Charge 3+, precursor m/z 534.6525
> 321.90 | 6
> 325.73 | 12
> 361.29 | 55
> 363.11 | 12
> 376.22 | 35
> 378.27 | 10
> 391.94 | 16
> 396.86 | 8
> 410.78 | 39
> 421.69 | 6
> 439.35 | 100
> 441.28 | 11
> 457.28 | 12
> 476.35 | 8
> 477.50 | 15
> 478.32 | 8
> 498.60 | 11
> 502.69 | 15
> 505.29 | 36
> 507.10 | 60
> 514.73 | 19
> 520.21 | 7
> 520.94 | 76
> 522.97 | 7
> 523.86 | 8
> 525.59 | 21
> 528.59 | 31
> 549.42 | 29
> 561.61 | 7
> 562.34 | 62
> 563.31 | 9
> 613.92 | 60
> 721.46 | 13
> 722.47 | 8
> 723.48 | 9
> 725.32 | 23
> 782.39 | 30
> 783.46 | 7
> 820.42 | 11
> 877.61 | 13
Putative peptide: [+229.1629]-HAVLAVGYGEK[+229.1629]
Estimated probability: 99%
Explained intensity: 74%
Cleavages seen: 7 of 10
From protein: Pro-cathepsin H (CTSH, P09668)
Order taken from the database: H1-L4
Assignments: 376.22 y1 +K[+229.1629]; 505.29 y2 +E; 562.34 y3 +G; 725.32 y4 +Y; 363.11 y4++; 782.39 y5 +G; 391.94 y5++; 441.28 y6++ +V; 325.73 b4++; 721.46 b5 +A; 361.29 b5++; 820.42 b6 +V; 410.78 b6++; 877.61 b7 +G; 439.35 b7++; 520.94 b8++ +Y; 549.42 b9++ +G; 613.92 b10++ +E; 528.59 prec-H2O+++; 563.31 y3 isotope; 722.47 b5 isotope; 783.46 y5 isotope

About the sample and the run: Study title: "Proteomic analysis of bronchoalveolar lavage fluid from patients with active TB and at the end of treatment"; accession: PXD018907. The biological material was derived from Homo sapiens. Experimental condition: material: bronchoalveolar lavage fluid supernatant; mixed groups: active TB pretreatment and end of treatment in one TMT set; extract: albumin and IgG depleted, C18 StageTip fractionated peptides; fraction: fraction 7. Proteins were subjected to digestion with trypsin. The peptide ions were fragmented by CID; the mass spectrometer was Orbitrap Fusion Lumos. Fragment masses are of low resolution, good to about 0.5 m/z.